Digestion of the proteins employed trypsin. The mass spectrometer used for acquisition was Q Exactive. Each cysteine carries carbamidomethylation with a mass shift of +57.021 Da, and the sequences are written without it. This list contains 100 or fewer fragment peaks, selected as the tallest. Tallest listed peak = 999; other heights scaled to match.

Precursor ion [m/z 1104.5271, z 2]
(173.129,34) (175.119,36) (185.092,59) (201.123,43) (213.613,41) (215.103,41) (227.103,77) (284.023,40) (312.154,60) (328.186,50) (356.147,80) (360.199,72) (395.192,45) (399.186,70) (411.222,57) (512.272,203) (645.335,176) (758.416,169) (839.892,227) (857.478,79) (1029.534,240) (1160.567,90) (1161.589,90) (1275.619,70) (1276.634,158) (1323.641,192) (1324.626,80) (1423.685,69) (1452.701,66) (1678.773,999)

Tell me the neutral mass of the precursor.
(m/z − 1.00728) × 2 = 2207.040 Da.

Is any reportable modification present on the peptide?
No modifications to list.

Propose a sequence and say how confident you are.
VDITTPEEYMGDVLGDINAR, near certain

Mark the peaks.
175.119  y1
360.199  y3
645.335  y6
758.416  y7
857.478  y8
1029.534  y10
1160.567  y11
1323.641  y12
1678.773  y15
839.892  y15(2+)
215.103  b2
328.186  b3
411.222  b4-H2O
512.272  b5-H2O
227.103  int. PE
356.147  int. PEE

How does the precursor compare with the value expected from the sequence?
theoretical_mz=1104.5281; error=-0.9 ppm.

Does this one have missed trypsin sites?
No missed cleavages.

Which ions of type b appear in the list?
b2 and b3.